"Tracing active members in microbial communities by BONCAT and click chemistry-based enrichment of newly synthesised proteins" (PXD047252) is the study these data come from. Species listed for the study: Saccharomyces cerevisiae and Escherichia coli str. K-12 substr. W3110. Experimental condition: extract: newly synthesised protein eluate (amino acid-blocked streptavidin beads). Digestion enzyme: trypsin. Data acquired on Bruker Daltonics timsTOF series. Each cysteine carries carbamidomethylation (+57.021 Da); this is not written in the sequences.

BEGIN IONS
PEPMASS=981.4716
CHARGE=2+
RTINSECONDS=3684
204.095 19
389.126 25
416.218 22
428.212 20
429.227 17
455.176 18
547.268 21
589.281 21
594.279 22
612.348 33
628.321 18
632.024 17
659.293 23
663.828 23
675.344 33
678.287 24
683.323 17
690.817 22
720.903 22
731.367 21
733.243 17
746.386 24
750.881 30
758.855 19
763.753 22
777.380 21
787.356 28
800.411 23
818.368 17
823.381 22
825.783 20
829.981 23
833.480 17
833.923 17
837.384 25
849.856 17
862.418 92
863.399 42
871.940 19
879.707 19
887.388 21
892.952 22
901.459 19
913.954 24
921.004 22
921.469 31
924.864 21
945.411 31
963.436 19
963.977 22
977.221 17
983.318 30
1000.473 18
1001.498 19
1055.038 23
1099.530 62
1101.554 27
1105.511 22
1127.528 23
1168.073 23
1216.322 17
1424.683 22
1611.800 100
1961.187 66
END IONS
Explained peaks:
y2 204.10
b5 428.21
y5 547.27
y7 675.34
y9 863.40
b9 887.39
b10 1000.47
b11 1099.53
b17-H2O 1611.80
First choice: AGLADAICDLVSTGATLEAN
Confidence in the match: 0.70
Runners-up: something else [0.30]